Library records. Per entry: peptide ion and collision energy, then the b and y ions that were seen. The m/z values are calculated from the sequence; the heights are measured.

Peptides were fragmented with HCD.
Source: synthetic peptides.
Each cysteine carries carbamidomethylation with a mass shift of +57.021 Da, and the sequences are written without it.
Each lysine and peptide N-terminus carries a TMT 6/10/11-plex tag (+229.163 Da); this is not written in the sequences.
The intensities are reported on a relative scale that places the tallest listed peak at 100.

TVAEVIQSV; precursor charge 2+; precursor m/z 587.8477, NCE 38
x=118.086 intensity=9.0 label=y1
x=205.118 intensity=19.0 label=y2
x=331.218 intensity=5.0 label=b1
x=333.177 intensity=3.0 label=y3
x=430.286 intensity=9.0 label=b2
x=501.323 intensity=14.0 label=b3
x=630.366 intensity=100.0 label=b4
x=729.434 intensity=99.0 label=b5
x=842.518 intensity=24.0 label=b6
x=970.577 intensity=3.0 label=b7

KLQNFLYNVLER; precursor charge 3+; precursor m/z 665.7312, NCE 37
x=175.119 intensity=84.6 label=y1
x=209.126 intensity=5.1 label=y3^2
x=294.218 intensity=20.5 label=b1^2
x=304.162 intensity=7.7 label=y2
x=350.760 intensity=15.4 label=b2^2
x=414.789 intensity=35.9 label=b3^2
x=417.246 intensity=5.1 label=y3
x=471.810 intensity=53.9 label=b4^2
x=516.314 intensity=5.1 label=y4
x=545.345 intensity=64.1 label=b5^2
x=587.428 intensity=10.3 label=b1
x=601.887 intensity=66.7 label=b6^2
x=630.357 intensity=20.5 label=y5
x=683.418 intensity=51.3 label=b7^2
x=740.440 intensity=100.0 label=b8^2
x=789.974 intensity=30.8 label=b9^2
x=793.420 intensity=48.7 label=y6
x=846.516 intensity=7.7 label=b10^2
x=906.504 intensity=23.1 label=y7
x=911.037 intensity=28.2 label=b11^2
x=942.614 intensity=5.1 label=b4
x=1053.573 intensity=20.5 label=y8
x=1167.616 intensity=20.5 label=y9
x=1295.674 intensity=10.3 label=y10
x=1408.758 intensity=12.8 label=y11

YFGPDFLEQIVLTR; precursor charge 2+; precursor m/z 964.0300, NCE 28
x=175.119 intensity=26.0 label=y1
x=393.234 intensity=82.0 label=b1
x=540.302 intensity=65.0 label=b2
x=597.323 intensity=37.0 label=b3
x=729.462 intensity=25.0 label=y6
x=809.403 intensity=100.0 label=b5
x=956.472 intensity=16.0 label=b6
x=1069.556 intensity=13.0 label=b7
x=1118.657 intensity=82.0 label=y9
x=1198.598 intensity=18.0 label=b8
x=1330.737 intensity=31.0 label=y11
x=1387.758 intensity=53.0 label=y12
x=1534.826 intensity=66.0 label=y13

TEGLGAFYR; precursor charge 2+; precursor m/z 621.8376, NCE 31
x=175.119 intensity=78.0 label=y1
x=331.218 intensity=24.0 label=b1
x=338.182 intensity=10.0 label=y2
x=460.260 intensity=36.0 label=b2
x=485.251 intensity=6.0 label=y3
x=517.282 intensity=11.0 label=b3
x=556.288 intensity=4.0 label=y4
x=630.366 intensity=22.0 label=b4
x=687.387 intensity=37.0 label=b5
x=726.393 intensity=7.0 label=y6
x=758.425 intensity=100.0 label=b6
x=783.415 intensity=54.0 label=y7
x=905.493 intensity=96.0 label=b7
x=912.457 intensity=35.0 label=y8
x=1068.556 intensity=38.0 label=b8

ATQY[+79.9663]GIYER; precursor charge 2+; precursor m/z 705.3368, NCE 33
x=175.119 intensity=100.0 label=y1
x=301.207 intensity=48.0 label=b1
x=304.162 intensity=23.0 label=y2
x=402.255 intensity=18.0 label=b2
x=467.225 intensity=20.0 label=y3
x=530.314 intensity=14.0 label=b3
x=580.309 intensity=2.0 label=y4
x=637.330 intensity=7.0 label=y5
x=773.343 intensity=7.0 label=b4
x=830.365 intensity=17.0 label=b5
x=880.360 intensity=4.0 label=y6
x=943.449 intensity=23.0 label=b6
x=1008.419 intensity=1.0 label=y7
x=1106.512 intensity=9.0 label=b7
x=1109.466 intensity=13.0 label=y8
x=1235.555 intensity=17.0 label=b8

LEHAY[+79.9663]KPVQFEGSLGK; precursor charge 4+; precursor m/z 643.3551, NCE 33
x=273.694 intensity=6.0 label=y3^2
x=305.182 intensity=8.0 label=b3^2
x=340.700 intensity=4.0 label=b4^2
x=343.254 intensity=1.0 label=b1
x=376.276 intensity=12.0 label=y1
x=427.565 intensity=16.0 label=b6^3
x=433.297 intensity=100.0 label=y2
x=459.916 intensity=4.0 label=b7^3
x=462.215 intensity=8.0 label=b5^2
x=472.297 intensity=6.0 label=b2
x=483.777 intensity=1.0 label=y7^2
x=492.939 intensity=24.0 label=b8^3
x=535.625 intensity=62.0 label=b9^3
x=546.381 intensity=24.0 label=y3
x=584.648 intensity=20.0 label=b10^3
x=609.356 intensity=9.0 label=b3
x=627.662 intensity=37.0 label=b11^3
x=633.413 intensity=14.0 label=y4
x=640.844 intensity=37.0 label=b6^2
x=646.669 intensity=17.0 label=b12^3
x=675.680 intensity=8.0 label=b13^3
x=680.393 intensity=2.0 label=b4
x=690.435 intensity=45.0 label=y5
x=738.904 intensity=25.0 label=b8^2
x=802.934 intensity=22.0 label=b9^2
x=819.477 intensity=12.0 label=y6
x=824.495 intensity=1.0 label=y11^2
x=876.468 intensity=6.0 label=b10^2
x=940.989 intensity=8.0 label=b11^2
x=966.546 intensity=10.0 label=y7
x=969.500 intensity=4.0 label=b12^2
x=1013.016 intensity=2.0 label=b13^2
x=1094.604 intensity=2.0 label=y8

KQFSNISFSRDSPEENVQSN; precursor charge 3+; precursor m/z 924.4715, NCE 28
x=133.061 intensity=50.0 label=y1
x=220.093 intensity=100.0 label=y2
x=294.218 intensity=5.6 label=b1^2
x=348.151 intensity=83.3 label=y3
x=358.247 intensity=11.1 label=b2^2
x=431.781 intensity=16.7 label=b3^2
x=447.220 intensity=11.1 label=y4
x=475.297 intensity=16.7 label=b4^2
x=532.319 intensity=44.4 label=b5^2
x=561.263 intensity=5.6 label=y5
x=587.428 intensity=5.6 label=b1
x=588.861 intensity=61.1 label=b6^2
x=632.377 intensity=33.3 label=b7^2
x=705.911 intensity=11.1 label=b8^2
x=749.427 intensity=5.6 label=b9^2
x=827.477 intensity=11.1 label=b10^2
x=884.991 intensity=72.2 label=b11^2
x=916.401 intensity=16.7 label=y8
x=928.507 intensity=44.4 label=b12^2
x=1003.433 intensity=11.1 label=y9
x=1041.555 intensity=22.2 label=b14^2
x=1106.076 intensity=33.3 label=b15^2
x=1163.097 intensity=72.2 label=b16^2
x=1212.632 intensity=72.2 label=b17^2
x=1276.661 intensity=33.3 label=b18^2

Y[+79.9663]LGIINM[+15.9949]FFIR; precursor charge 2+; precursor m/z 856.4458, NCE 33
x=175.119 intensity=100.0 label=y1
x=288.203 intensity=18.0 label=y2
x=435.271 intensity=16.0 label=y3
x=473.200 intensity=82.0 label=b1
x=582.340 intensity=26.0 label=y4
x=586.284 intensity=36.0 label=b2
x=643.305 intensity=29.0 label=b3
x=756.389 intensity=76.0 label=b4
x=843.418 intensity=16.0 label=y6
x=869.474 intensity=62.0 label=b5
x=956.502 intensity=18.0 label=y7
x=983.516 intensity=35.0 label=b6
x=1126.608 intensity=20.0 label=y9
x=1239.692 intensity=14.0 label=y10
x=1424.689 intensity=8.0 label=b9

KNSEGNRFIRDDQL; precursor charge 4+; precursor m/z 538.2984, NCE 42
x=132.102 intensity=47.3 label=y1
x=294.218 intensity=33.8 label=b1^2
x=351.239 intensity=32.4 label=b2^2
x=394.755 intensity=59.5 label=b3^2
x=415.575 intensity=74.3 label=b7^3
x=459.276 intensity=100.0 label=b4^2
x=464.598 intensity=29.7 label=b8^3
x=502.293 intensity=40.6 label=b9^3
x=544.809 intensity=67.6 label=b6^2
x=554.326 intensity=31.1 label=b10^3
x=592.669 intensity=16.2 label=b11^3
x=617.320 intensity=47.3 label=y10^2
x=631.011 intensity=40.6 label=b12^3
x=646.315 intensity=20.3 label=y5
x=696.393 intensity=8.1 label=b8^2
x=759.400 intensity=20.3 label=y6
x=782.379 intensity=10.8 label=y13^2
x=906.468 intensity=24.3 label=y7

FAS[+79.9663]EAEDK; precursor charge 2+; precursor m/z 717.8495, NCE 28
x=376.276 intensity=100.0 label=y1
x=377.239 intensity=34.0 label=b1
x=448.276 intensity=29.0 label=b2
x=491.303 intensity=23.0 label=y2
x=620.345 intensity=16.0 label=y3
x=691.382 intensity=28.0 label=y4
x=744.317 intensity=3.0 label=b4
x=815.354 intensity=4.0 label=b5
x=820.425 intensity=24.0 label=y5
x=944.396 intensity=5.0 label=b6
x=987.423 intensity=4.0 label=y6
x=1058.460 intensity=2.0 label=y7
x=1059.423 intensity=12.0 label=b7